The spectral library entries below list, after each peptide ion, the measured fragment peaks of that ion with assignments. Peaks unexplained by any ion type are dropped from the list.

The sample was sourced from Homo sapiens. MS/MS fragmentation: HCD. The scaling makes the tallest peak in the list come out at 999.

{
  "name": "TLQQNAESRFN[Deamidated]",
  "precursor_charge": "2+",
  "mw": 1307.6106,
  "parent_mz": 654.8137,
  "mz": [120.081, 134.046, 187.145, 197.129, 215.140, 257.126, 281.114, 343.200, 437.214, 524.247, 538.744, 635.281, 724.328, 821.344, 838.367, 949.404, 1077.466, 1094.489],
  "abundance": [112, 44, 999, 50, 269, 110, 63, 59, 197, 761, 474, 109, 464, 120, 647, 339, 200, 302],
  "assignment": ["imm. F", "y(1)+", "a(2)+", "b(2)-H2O+", "b(2)+", "int. QQ", "y(2)+", "b(3)+", "y(3)+", "y(4)+", "y(9)-H2O++", "y(5)-H2O+", "y(6)+", "y(7)-NH3+", "y(7)+", "y(8)-NH3+", "y(9)-NH3+", "y(9)+"]
}
Posterior probability: 99%

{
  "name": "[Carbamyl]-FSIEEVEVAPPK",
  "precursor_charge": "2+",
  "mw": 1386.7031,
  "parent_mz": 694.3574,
  "mz": [102.055, 120.081, 129.102, 130.086, 141.102, 147.112, 163.086, 169.097, 173.128, 191.081, 201.123, 215.139, 226.154, 229.118, 243.133, 244.165, 250.119, 259.092, 260.102, 278.113, 312.154, 323.208, 328.186, 330.167, 340.150, 341.218, 358.160, 363.202, 372.175, 373.186, 391.196, 412.255, 459.206, 487.204, 511.324, 520.239, 640.366, 649.281, 739.435, 748.350, 868.476, 877.391, 979.509, 997.519, 1110.603],
  "abundance": [13, 211, 29, 16, 17, 49, 204, 27, 55, 141, 48, 30, 25, 35, 37, 213, 20, 46, 101, 161, 15, 52, 12, 40, 31, 999, 50, 16, 24, 106, 74, 159, 29, 43, 32, 80, 55, 69, 47, 44, 69, 26, 17, 128, 21],
  "assignment": ["imm. E", "imm. F", "y(1)-H2O+", "y(1)-NH3+", "int. AP-CO", "y(1)+", "a(1)+", "int. AP", "int. SI-CO", "b(1)+", "int. SI", "int. IE-CO", "y(2)-H2O+", "int. EV", "int. IE", "y(2)+", "a(2)+", "int. EE", "b(2)-H2O+", "b(2)+", "int. SIE-H2O", "y(3)-H2O+", "int. VEV", "int. SIE", "int. EEV-H2O", "y(3)+", "int. EEV", "a(3)+", "int. IEE", "b(3)-H2O+", "b(3)+", "y(4)+", "int. SIEE", "int. EEVE", "y(5)+", "b(4)+", "y(6)+", "b(5)+", "y(7)+", "b(6)+", "y(8)+", "b(7)+", "y(9)-H2O+", "y(9)+", "y(10)+"]
}
Posterior probability: 99%

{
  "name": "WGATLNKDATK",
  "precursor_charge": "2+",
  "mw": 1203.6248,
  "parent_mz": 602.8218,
  "mz": [129.103, 130.087, 147.113, 159.092, 244.110, 248.161, 315.146, 319.198, 434.228, 594.310, 676.361, 771.414, 789.440, 890.495, 1018.550],
  "abundance": [999, 273, 431, 619, 220, 208, 103, 95, 124, 278, 214, 81, 75, 204, 357],
  "assignment": ["y(1)-H2O+", "y(1)-NH3+", "y(1)+", "imm. W", "b(2)+", "y(2)+", "b(3)+", "y(3)+", "y(4)+", "precursor-NH3++", "y(6)+", "b(7)+", "y(7)+", "y(8)+", "y(10)+"]
}
Posterior probability: 99%

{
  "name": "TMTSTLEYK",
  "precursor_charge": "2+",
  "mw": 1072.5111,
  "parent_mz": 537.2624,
  "mz": [102.055, 104.053, 129.102, 130.086, 136.075, 147.113, 205.100, 233.095, 243.133, 310.175, 403.215, 421.208, 439.218, 552.299, 653.350, 740.376, 823.423, 841.429],
  "abundance": [170, 73, 532, 220, 530, 485, 999, 306, 45, 352, 43, 157, 53, 61, 70, 180, 38, 832],
  "assignment": ["imm. E", "imm. M", "y(1)-H2O+", "y(1)-NH3+", "imm. Y", "y(1)+", "a(2)+", "b(2)+", "int. LE", "y(2)+", "int. TSTL", "y(3)-H2O+", "y(3)+", "y(4)+", "y(5)+", "y(6)+", "y(7)-H2O+", "y(7)+"]
}
Posterior probability: 99%

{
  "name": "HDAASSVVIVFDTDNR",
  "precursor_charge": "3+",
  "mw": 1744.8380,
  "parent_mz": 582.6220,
  "mz": [110.072, 120.081, 175.120, 185.166, 213.161, 219.150, 247.145, 253.095, 263.103, 272.136, 289.163, 312.230, 325.649, 334.655, 384.191, 395.170, 404.191, 440.732, 490.269, 505.238, 551.224, 569.231, 602.256, 620.266, 650.291, 668.302, 852.463, 862.443, 866.405, 880.456, 979.496, 1078.566],
  "abundance": [97, 268, 95, 324, 285, 195, 107, 40, 46, 48, 856, 36, 85, 113, 269, 89, 129, 243, 88, 703, 259, 173, 106, 999, 405, 950, 31, 69, 789, 628, 357, 43],
  "assignment": ["imm. H", "imm. F", "y(1)+", "int. VI-CO", "int. VI", "int. VF-CO", "int. VF", "b(2)+", "int. FD", "y(2)-NH3+", "y(2)+", "int. VVI", "b(7)-H2O++", "b(7)++", "b(8)++", "b(4)+", "y(3)+", "b(9)++", "b(10)++", "y(4)+", "b(6)-H2O+", "b(6)+", "y(5)-H2O+", "y(5)+", "b(7)-H2O+", "b(7)+", "a(9)+", "b(9)-H2O+", "y(7)+", "b(9)+", "y(8)+", "y(9)+"]
}
Posterior probability: 99%